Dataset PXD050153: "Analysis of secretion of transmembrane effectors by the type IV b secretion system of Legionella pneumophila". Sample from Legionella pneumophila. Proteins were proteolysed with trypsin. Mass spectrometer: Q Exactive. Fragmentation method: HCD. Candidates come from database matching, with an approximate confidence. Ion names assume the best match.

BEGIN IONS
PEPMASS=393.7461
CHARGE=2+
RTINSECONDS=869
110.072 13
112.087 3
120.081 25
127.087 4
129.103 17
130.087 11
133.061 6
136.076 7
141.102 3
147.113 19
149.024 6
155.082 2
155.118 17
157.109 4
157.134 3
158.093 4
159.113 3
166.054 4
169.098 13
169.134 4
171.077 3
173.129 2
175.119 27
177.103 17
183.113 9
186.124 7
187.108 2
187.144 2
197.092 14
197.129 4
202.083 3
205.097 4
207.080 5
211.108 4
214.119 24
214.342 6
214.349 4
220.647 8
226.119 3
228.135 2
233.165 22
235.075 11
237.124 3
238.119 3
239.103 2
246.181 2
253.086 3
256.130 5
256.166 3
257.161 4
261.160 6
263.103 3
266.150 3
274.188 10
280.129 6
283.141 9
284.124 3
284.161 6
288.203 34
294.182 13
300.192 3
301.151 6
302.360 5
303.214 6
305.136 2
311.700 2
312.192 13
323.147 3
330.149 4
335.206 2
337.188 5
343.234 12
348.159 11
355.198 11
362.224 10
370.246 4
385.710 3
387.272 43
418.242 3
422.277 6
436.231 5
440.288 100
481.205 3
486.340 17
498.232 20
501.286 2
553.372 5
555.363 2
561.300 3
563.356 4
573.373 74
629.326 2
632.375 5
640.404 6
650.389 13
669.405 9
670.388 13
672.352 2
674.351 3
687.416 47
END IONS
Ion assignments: 175.119 [y1] | 274.188 [y2] | 387.272 [y3] | 486.340 [y4] | 573.373 [y5] | 687.416 [y6] | 214.119 [b2] | 301.151 [b3] | 157.109 [y1-18] | 158.093 [y1-17] | 257.161 [y2-17] | 370.246 [y3-17] | 555.363 [y5-18] | 669.405 [y6-18] | 670.388 [y6-17] | 335.206 [y6-18(2+)] | 197.092 [b2-17] | 283.141 [b3-18] | 284.124 [b3-17] | 186.124 [a2] | 300.192 [int SVI] | 112.087 [imm(R-17)]
Best match: VNSVIVR
How sure: 0.99
Modified residues: none | Elemental formula: C34H63N11O10 | Calculated mass: 785.4759 Da | Cleavages seen: 6 of 6 | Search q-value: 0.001 | Observed mass: 785.478 Da